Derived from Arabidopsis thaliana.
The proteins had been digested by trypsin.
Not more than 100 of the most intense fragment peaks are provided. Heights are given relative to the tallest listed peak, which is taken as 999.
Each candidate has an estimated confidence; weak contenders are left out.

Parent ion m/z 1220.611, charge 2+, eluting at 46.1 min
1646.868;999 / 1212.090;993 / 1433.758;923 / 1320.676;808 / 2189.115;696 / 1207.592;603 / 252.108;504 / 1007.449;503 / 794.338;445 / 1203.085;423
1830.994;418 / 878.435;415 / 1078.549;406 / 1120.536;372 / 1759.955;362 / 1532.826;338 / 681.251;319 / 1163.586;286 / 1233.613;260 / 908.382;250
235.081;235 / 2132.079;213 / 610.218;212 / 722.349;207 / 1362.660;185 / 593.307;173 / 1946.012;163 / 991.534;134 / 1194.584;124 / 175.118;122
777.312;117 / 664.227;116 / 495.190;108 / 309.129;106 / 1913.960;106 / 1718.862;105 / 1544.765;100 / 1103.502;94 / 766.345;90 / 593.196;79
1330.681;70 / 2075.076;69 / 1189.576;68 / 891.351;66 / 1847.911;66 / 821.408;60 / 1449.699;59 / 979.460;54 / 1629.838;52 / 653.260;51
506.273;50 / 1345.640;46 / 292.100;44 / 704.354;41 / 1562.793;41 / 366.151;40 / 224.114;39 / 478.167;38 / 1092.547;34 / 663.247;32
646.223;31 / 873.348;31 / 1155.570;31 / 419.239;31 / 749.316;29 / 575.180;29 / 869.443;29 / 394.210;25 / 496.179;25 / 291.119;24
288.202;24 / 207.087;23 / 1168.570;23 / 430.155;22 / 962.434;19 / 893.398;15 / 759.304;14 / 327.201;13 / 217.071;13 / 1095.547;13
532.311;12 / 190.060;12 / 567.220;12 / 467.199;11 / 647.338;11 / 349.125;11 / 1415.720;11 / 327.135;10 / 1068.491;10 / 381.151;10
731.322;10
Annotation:
175.118: y(1)
288.202: y(2)
419.239: y(3)
506.273: y(4)
593.307: y(5)
722.349: y(6)
821.408: y(7)
878.435: y(8)
1078.549: y(10)
1207.592: y(11)
1320.676: y(12)
1433.758: y(13)
1532.826: y(14)
1646.868: y(15)
1759.955: y(16)
1830.994: y(17)
1946.012: y(18)
2075.076: y(19)
2132.079: y(20)
2189.115: y(21)
1163.586: y(22) 2+
252.108: b(2)
309.129: b(3)
366.151: b(4)
495.190: b(5)
610.218: b(6)
681.251: b(7)
794.338: b(8)
908.382: b(9)
1007.449: b(10)
1120.536: b(11)
1233.613: b(12)
1362.660: b(13)
1449.699: b(14)
1718.862: b(17)
1847.911: b(18)
1189.576: y(11)-H2O
1629.838: y(15)-NH3
235.081: b(2)-NH3
291.119: b(3)-H2O
292.100: b(3)-NH3
349.125: b(4)-NH3
478.167: b(5)-NH3
593.196: b(6)-NH3
663.247: b(7)-H2O
664.227: b(7)-NH3
777.312: b(8)-NH3
891.351: b(9)-NH3
1103.502: b(11)-NH3
1345.640: b(13)-NH3
1544.765: b(15)-H2O
1068.491: b(21)-NH3 2+
224.114: a(2)
467.199: a(5)
653.260: a(7)
766.345: a(8)
979.460: a(10)
1212.090: precursor-NH3 2+
327.201: internal INV
381.151: internal HGGE
Top hit: NHGGEDAINVIIESLGVESSMIR
Estimated confidence: 99%
PTMs: none | Share of listed intensity explained: 90% | Precursor neutral mass: 2439.207 Da | Order taken from the database: none